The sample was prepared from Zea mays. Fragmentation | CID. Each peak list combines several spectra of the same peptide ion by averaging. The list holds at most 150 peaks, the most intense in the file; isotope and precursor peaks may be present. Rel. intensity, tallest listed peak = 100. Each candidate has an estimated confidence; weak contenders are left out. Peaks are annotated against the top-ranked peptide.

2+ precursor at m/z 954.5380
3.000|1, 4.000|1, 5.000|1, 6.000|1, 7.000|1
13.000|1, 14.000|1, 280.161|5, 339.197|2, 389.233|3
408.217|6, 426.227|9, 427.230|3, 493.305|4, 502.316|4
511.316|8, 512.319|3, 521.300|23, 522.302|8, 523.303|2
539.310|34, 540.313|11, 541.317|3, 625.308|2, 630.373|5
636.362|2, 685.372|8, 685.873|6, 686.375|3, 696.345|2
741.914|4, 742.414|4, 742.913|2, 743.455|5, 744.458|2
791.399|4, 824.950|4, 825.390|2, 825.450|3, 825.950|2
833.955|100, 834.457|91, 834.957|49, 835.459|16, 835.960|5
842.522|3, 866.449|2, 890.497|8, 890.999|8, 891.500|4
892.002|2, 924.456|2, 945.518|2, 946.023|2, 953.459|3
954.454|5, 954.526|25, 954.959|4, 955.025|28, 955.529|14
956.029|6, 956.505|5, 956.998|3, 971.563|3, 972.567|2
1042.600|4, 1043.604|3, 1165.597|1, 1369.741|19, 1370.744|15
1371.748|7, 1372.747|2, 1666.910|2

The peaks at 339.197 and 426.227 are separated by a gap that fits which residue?
For a gap of 87.030, the match is serine (S), with residue mass 87.032.

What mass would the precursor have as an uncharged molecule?
The m/z less the proton mass (1.00728), all multiplied by 2, is 1907.061 Da.

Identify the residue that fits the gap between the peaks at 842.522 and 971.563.
The two peaks differ by 129.041; this matches glutamate (E), residue mass 129.043.

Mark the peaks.
389.233: y3 +IEK, 502.316: y4 +L, 630.373: y5 +Q, 743.455: y6 +L, 842.522: y7 +V, 971.563: y8 +E, 1042.600: y9 +A, 1369.741: y12 +PTE, 685.372: y12 2+, 741.914: y13 2+ +L, 1666.910: y15 +PS, 833.955: y15 2+, 890.497: y16 2+ +I, 339.197: b4, 426.227: b5 +S, 539.310: b6 +L, 636.362: b7 +P, 866.449: b9 +TE, 1165.597: b12 +AEV, 824.950: y15-H2O 2+, 408.217: b5-H2O, 521.300: b6-H2O, 511.316: a6, 945.518: p-H2O 2+, 954.526: p 2+, 625.308: internal PSLPTE, 427.230: b5 isotope, 512.319: a6 isotope, 522.302: b6-H2O isotope, 523.303: b6-H2O 2nd isotope, 540.313: b6 isotope, 541.317: b6 2nd isotope, 685.873: y12 2+ isotope, 686.375: y12 2+ 2nd isotope, 742.414: y13 2+ isotope, 742.913: y13 2+ 2nd isotope, 744.458: y6 isotope, 825.450: y15-H2O 2+ isotope, 825.950: y15-H2O 2+ 2nd isotope, 834.457: y15 2+ isotope, 834.957: y15 2+ 2nd isotope, 835.459: y15 2+ 3rd isotope, 890.999: y16 2+ isotope, 891.500: y16 2+ 2nd isotope, 892.002: y16 2+ 3rd isotope, 946.023: p-H2O 2+ isotope, 955.025: p 2+ isotope, 955.529: p 2+ 2nd isotope, 956.029: p 2+ 3rd isotope, 972.567: y8 isotope, 1043.604: y9 isotope, 1370.744: y12 isotope, 1371.748: y12 2nd isotope, 1372.747: y12 3rd isotope

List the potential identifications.
GAIPSLPTEAEVLQLIEK
Conf.: firm
Other contenders: none

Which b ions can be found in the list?
b4, b5, b6, b7, b9 and b12.

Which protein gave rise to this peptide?
Fructokinase-1 (FRK1, Q6XZ79), residues 305 to 322.

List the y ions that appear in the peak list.
y3, y4, y5, y6, y7, y8, y9, y12, y13, y15 and y16.

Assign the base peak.
The ion y15 2+ gives the peak at m/z 833.955; it corresponds to the last 15 residues (PSLPTEAEVLQLIEK), charge 2+.